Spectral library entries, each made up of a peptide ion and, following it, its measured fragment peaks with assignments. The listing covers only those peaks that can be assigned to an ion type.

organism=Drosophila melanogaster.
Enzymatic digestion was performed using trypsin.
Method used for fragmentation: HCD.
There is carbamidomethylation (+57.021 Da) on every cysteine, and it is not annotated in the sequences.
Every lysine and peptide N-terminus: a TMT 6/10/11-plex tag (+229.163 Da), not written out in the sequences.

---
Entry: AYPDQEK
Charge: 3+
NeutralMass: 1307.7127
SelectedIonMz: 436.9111
mz: [748.407,731.378,676.352,633.379,616.352,505.320,487.310,464.272,376.277,308.187,301.208,273.212,244.158,230.170,213.087,185.092,136.076]
abundance: [31,21,216,62,175,275,110,999,607,42,640,161,41,486,133,32,180]
label: ["y4","y4-NH3","b4","y3","y3-NH3","y2","y2-H2O","b2","y1","y3-H2O^2","b1","a1","y2-H2O^2","cleaved tag","internal PD","internal PD-CO","immonium Y"]
How sure: almost certain, 99%

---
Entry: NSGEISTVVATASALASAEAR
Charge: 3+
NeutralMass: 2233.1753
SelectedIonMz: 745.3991
mz: [1118.581,1047.544,1017.542,999.532,946.494,918.473,900.463,875.458,817.426,799.415,788.426,730.394,717.389,617.310,604.305,589.315,533.268,488.267,431.245,344.212,288.119,272.160,254.150,246.156,230.170,229.130,201.087,175.119,173.092,159.077,158.092,155.081]
abundance: [73,66,102,60,80,207,381,169,146,180,80,228,109,999,132,118,97,112,53,62,52,88,88,307,84,83,59,215,77,101,99,52]
label: ["y12","y11","b8","b8-H2O","y10","b7","b7-H2O","y9","b6","b6-H2O","y8","b5","y7","b4","y6","a4","y5","b3","b2","b1","internal SAE","internal VAT","internal VAT-H2O","y2","cleaved tag","y2-NH3","internal AE","y1","internal AT","internal AS","y1-NH3","internal AT-H2O"]
How sure: almost certain, 99%

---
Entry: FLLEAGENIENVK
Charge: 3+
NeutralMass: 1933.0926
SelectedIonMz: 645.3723
mz: [1103.597,989.554,860.511,803.489,732.451,718.431,603.408,589.389,490.324,475.346,377.239,376.276,243.135,230.170,215.139,187.072,120.081]
abundance: [247,416,602,479,983,508,461,496,518,282,232,999,113,801,209,261,699]
label: ["b8","b7","b6","b5","b4","y4","b3","y3","b2","y2","b1","y1","internal LE","cleaved tag","internal LE-CO","internal GE","immonium F"]
How sure: almost certain, 99%

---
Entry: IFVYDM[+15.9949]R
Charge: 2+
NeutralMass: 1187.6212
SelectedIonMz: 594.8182
mz: [867.482,782.383,589.391,561.396,490.323,462.328,343.254,322.154,315.259,279.098,258.156,247.144,230.171,219.149,175.119,158.093,157.108,136.076,120.081,112.087]
abundance: [81,67,196,96,336,98,250,56,248,39,999,48,741,108,426,186,31,187,83,83]
label: ["b5","y6-CH4SO","b3","a3","b2","a2","b1","y2","a1","internal YD","y2-CH4SO","internal FV","cleaved tag","internal FV-CO","y1","y1-NH3","y1-H2O","immonium Y","immonium F","immonium R-NH3"]
How sure: almost certain, 98%

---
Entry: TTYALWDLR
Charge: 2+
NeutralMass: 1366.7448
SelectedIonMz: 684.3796
mz: [1080.558,779.451,666.370,595.329,589.311,432.266,288.204,230.170,175.119,159.092,158.093,136.076]
abundance: [155,141,238,158,180,121,824,999,707,655,182,436]
label: ["b7","b5","b4","b3","y4","b2","y2","cleaved tag","y1","immonium W","y1-NH3","immonium Y"]
How sure: almost certain, 99%